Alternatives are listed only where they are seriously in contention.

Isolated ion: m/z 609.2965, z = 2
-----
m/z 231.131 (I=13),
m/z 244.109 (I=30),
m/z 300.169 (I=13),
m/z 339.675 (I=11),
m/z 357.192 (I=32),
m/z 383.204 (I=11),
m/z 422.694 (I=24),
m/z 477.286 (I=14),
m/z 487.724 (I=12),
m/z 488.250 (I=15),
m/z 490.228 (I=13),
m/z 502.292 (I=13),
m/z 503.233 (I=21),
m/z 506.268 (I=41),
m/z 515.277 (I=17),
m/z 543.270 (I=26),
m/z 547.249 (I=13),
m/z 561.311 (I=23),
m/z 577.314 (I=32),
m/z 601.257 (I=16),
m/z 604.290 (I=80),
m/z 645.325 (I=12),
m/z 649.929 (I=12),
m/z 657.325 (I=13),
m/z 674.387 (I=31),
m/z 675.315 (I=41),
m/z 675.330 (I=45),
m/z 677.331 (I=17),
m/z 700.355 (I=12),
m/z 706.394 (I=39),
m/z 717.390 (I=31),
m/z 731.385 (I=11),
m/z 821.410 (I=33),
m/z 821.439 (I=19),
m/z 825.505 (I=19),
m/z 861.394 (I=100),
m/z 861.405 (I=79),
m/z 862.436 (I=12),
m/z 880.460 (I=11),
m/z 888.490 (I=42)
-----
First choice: GWIWATAC(cam)PR (99%)
Calculated monoisotopic mass: 1216.5811 Da; Error: -2.2 ppm; Matched intensity: 35%; Cleavages seen: 5 of 9; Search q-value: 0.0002; Taxon: Caulobacter vibrioides; Observed mass: 1216.578 Da; Order taken from the database: G1-W2, A7-R10
Peaks accounted for:
- 604.290: y5+
- 861.405: y7+
- 675.330: y6+
- 357.192: b3+
- 244.109: b2+
- 543.270: b4+
- 422.694: y7-NH3++
- 503.233: y4+
- 515.277: a4+
- 657.325: y6-H2O+

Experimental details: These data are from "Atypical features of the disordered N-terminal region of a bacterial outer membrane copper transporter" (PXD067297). Species: Caulobacter vibrioides NA1000. Recorded for this sample: strain: NA1000; medium: PYE. Protease for the digest: trypsin. Recorded on timsTOF Pro.